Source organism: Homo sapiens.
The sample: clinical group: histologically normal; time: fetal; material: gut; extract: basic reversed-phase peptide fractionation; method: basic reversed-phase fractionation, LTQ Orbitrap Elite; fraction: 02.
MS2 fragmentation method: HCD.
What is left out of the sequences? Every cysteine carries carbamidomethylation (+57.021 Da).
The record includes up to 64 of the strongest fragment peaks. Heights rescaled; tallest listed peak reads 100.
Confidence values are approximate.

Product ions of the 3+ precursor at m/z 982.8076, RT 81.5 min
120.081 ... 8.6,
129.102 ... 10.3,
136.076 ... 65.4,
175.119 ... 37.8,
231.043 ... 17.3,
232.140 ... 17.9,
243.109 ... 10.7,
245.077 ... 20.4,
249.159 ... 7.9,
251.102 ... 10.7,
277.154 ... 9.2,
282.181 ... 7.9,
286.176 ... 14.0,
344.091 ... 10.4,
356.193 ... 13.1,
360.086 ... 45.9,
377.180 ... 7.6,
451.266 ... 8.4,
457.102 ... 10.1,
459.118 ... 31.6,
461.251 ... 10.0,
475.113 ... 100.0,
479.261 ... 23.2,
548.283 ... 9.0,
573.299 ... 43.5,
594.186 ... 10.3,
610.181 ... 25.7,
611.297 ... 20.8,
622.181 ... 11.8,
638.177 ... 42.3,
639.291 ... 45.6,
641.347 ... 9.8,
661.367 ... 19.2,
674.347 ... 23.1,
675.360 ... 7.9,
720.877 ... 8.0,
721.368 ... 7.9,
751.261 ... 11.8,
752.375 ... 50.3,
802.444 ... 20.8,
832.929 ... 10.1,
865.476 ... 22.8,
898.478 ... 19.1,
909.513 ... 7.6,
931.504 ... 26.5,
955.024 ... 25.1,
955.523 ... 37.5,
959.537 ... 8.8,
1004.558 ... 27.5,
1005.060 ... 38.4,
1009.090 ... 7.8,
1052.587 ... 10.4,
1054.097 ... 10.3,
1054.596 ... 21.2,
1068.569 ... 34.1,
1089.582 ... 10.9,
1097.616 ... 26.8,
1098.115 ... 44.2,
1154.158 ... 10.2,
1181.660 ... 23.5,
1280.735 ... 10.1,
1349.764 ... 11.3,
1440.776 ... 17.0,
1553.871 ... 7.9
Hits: {"CAEDYLSVVLN[Deamidated]QLCVLHEKTPVSDR": "35%", "CAEDYLSVVLNQLCVLHEKTPVSDR as its M+1 isotope": "30%", "CAEDYLSVVLNQ[Deamidated]LCVLHEKTPVSDR": "25%"}
From protein: Albumin (ALB, P02768) | Protein positions: 472-496 | Species: Homo sapiens | Measured neutral mass: 2945.401 Da
Peak assignments for the first candidate:
120.081 ... 8.6 "?",
129.102 ... 10.3 "?",
136.076 ... 65.4 "Y immonium",
175.119 ... 37.8 "y1",
231.043 ... 17.3 "?",
232.140 ... 17.9 "?",
243.109 ... 10.7 "?",
245.077 ... 20.4 "?",
249.159 ... 7.9 "?",
251.102 ... 10.7 "?",
277.154 ... 9.2 "?",
282.181 ... 7.9 "?",
286.176 ... 14.0 "?",
344.091 ... 10.4 "?",
356.193 ... 13.1 "?",
360.086 ... 45.9 "?",
377.180 ... 7.6 "y3",
451.266 ... 8.4 "?",
457.102 ... 10.1 "?",
459.118 ... 31.6 "?",
461.251 ... 10.0 "?",
475.113 ... 100.0 "?",
479.261 ... 23.2 "?",
548.283 ... 9.0 "?",
573.299 ... 43.5 "y5",
594.186 ... 10.3 "?",
610.181 ... 25.7 "?",
611.297 ... 20.8 "?",
622.181 ... 11.8 "?",
638.177 ... 42.3 "?",
639.291 ... 45.6 "?",
641.347 ... 9.8 "?",
661.367 ... 19.2 "?",
674.347 ... 23.1 "y6",
675.360 ... 7.9 "?",
720.877 ... 8.0 "y12^2",
721.368 ... 7.9 "?",
751.261 ... 11.8 "?",
752.375 ... 50.3 "?",
802.444 ... 20.8 "y7",
832.929 ... 10.1 "y14-NH3^2",
865.476 ... 22.8 "?",
898.478 ... 19.1 "?",
909.513 ... 7.6 "?",
931.504 ... 26.5 "?",
955.024 ... 25.1 "?",
955.523 ... 37.5 "?",
959.537 ... 8.8 "?",
1004.558 ... 27.5 "?",
1005.060 ... 38.4 "?",
1009.090 ... 7.8 "?",
1052.587 ... 10.4 "?",
1054.097 ... 10.3 "?",
1054.596 ... 21.2 "?",
1068.569 ... 34.1 "?",
1089.582 ... 10.9 "?",
1097.616 ... 26.8 "?",
1098.115 ... 44.2 "?",
1154.158 ... 10.2 "?",
1181.660 ... 23.5 "?",
1280.735 ... 10.1 "?",
1349.764 ... 11.3 "?",
1440.776 ... 17.0 "?",
1553.871 ... 7.9 "?"